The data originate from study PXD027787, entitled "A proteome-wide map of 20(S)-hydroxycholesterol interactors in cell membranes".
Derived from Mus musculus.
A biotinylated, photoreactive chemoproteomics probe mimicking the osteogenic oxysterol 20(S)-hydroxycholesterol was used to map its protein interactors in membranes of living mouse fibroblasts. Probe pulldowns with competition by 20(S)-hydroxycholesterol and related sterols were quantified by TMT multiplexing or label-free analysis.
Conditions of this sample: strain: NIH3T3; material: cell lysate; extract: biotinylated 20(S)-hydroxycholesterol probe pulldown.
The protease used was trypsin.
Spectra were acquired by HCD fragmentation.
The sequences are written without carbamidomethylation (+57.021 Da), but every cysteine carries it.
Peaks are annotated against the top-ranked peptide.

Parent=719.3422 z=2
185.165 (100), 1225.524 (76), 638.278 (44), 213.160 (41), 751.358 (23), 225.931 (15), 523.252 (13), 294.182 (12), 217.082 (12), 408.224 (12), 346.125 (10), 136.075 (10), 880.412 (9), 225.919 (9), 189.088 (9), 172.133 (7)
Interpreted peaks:
185.165	a2
189.088	SE-CO internal
213.160	b2
217.082	SE internal
294.182	y2
346.125	SEE internal
408.224	y3
523.252	y4
638.278	y5
751.358	y6
880.412	y7
1225.524	y10
Interpretation: VLSEEEIDDNFK, almost certain
Elemental formula: C62H96N14O25
Theoretical neutral mass: 1436.6671 Da
Error: +1.9 ppm
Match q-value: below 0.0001
Taxon: Mus musculus
Neutral mass: 1436.670 Da
Residues the ladder does not order: V1-L2, S3-E5, F11-K12